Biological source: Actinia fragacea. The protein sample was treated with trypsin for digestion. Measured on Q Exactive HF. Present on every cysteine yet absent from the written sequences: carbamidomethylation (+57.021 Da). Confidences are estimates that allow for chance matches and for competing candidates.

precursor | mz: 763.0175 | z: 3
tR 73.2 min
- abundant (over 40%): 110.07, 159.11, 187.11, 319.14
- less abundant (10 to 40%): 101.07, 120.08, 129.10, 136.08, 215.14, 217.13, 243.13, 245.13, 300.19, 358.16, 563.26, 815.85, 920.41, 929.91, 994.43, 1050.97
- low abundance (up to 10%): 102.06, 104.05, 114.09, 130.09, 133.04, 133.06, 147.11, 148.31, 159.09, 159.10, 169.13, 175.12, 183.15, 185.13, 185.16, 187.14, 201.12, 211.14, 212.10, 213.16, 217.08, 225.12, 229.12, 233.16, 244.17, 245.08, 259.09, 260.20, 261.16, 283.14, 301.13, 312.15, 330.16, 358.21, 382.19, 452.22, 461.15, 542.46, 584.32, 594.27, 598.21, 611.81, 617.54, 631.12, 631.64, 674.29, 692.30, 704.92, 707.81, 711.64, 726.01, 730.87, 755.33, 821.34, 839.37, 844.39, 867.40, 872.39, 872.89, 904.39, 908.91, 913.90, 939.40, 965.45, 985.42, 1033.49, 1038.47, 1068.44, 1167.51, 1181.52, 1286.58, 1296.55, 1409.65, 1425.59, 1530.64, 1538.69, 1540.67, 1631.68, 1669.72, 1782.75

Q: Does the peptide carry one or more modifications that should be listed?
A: The answer is no.

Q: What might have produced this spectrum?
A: SVIEDITDEDHLVEEPFHY
Posterior probability: 99%
Competing matches: none

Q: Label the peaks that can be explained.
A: 319.14 y2 | 563.26 y4 | 692.30 y5 | 821.34 y6 | 920.41 y7 | 1033.49 y8 | 707.81 y11++ | 815.85 y13++ | 872.39 y14++ | 929.91 y15++ | 994.43 y16++ | 1050.97 y17++ | 187.11 b2 | 300.19 b3 | 301.13 y2-H2O | 674.29 y5-H2O | 985.42 y16-H2O++ | 159.11 a2 | 185.16 int. VI-CO | 187.14 int. IT-CO | 201.12 int. DI-CO | 213.16 int. VI | 215.14 int. IT | 217.08 int. TD | 217.13 int. PF-CO | 225.12 int. IE-H2O | 229.12 int. DI | 243.13 int. IE | 245.08 int. ED | 245.13 int. PF | 259.09 int. EE | 312.15 int. DIT-H2O | 330.16 int. DIT | 358.16 int. IED | 382.19 int. PFH | 461.15 int. TDED | 102.06 Imm-E | 110.07 Imm-H | 120.08 Imm-F | 136.08 Imm-Y | 872.89 y14++ M+1

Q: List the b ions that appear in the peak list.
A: b2 and b3.

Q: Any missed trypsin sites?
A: None present.

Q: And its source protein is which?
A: Uncharacterized protein C1orf50 homolog (LOC116289840, A0A6P8H861, Actinia tenebrosa), residues 195 to 213.

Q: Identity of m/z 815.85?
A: Identity of m/z 815.85: y13++ - the last 13 residues (TDEDHLVEEPFHY), charge 2+.